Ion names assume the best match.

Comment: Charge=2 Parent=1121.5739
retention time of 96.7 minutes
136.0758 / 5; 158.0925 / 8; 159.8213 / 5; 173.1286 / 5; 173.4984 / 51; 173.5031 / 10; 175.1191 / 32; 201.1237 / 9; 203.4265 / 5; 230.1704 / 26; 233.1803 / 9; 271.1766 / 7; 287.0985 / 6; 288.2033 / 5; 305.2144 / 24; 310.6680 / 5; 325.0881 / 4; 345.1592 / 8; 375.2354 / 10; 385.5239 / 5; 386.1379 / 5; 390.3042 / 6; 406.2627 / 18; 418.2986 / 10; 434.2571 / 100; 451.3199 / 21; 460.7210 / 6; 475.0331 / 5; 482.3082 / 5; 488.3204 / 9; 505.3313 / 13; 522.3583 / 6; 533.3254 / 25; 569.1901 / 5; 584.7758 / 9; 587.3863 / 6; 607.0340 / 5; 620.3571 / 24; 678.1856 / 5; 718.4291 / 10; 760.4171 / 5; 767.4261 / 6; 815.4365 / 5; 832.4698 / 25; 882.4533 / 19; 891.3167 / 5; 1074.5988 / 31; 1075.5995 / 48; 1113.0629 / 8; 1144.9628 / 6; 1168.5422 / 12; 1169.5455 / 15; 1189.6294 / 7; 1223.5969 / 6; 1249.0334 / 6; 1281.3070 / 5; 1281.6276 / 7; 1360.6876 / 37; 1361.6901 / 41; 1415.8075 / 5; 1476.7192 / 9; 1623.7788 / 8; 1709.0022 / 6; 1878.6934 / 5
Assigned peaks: y1 +R (175.1191), y2 +L (288.2033), y3 +S (375.2354), y4 +L (488.3204), y5 +V (587.3863), y6 +M (718.4291), y7 +N (832.4698), y9 +LE (1074.5988), y10 +D (1189.6294), y12 +GN (1360.6876), b1 +[TMTpro]-E (434.2571), b2 +V (533.3254), b3 +S (620.3571), b4 +F (767.4261), b5 +D (882.4533), b8 +GND (1168.5422), b9 +L (1281.6276), y1-17 (158.0925), y2-17 (271.1766), a1 (406.2627), a2 (505.3313), precursor-17^2 (1113.0629), int. LS-28 (173.1286), int. LS (201.1237), int. DGN (287.0985), int. NMV (345.1592), tag ion (305.2144), b8 M+1 (1169.5455), y12 M+1 (1361.6901)
Candidates:
1. [TMTpro]-EVSFDGNDLENMVLSLR	high, 99%
Modified residues: a TMTpro tag on the N-terminus
Monoisotopic mass: 2241.1272 Da
Backbone bonds with an ion: 15 of 16
Species: Rattus norvegicus
Precursor neutral mass: 2241.133 Da
Residues whose order the peaks leave open: G6-N7

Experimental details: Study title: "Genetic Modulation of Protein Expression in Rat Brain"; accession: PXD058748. Derived from Rattus norvegicus. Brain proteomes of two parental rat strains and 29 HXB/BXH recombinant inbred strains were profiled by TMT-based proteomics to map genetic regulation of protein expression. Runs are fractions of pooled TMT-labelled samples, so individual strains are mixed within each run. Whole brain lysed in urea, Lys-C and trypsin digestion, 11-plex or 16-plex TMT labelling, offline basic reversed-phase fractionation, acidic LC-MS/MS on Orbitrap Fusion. Experimental condition: material: whole brain. Enzymatic digestion was performed using trypsin. MS instrument: Orbitrap Fusion | fragmentation: HCD.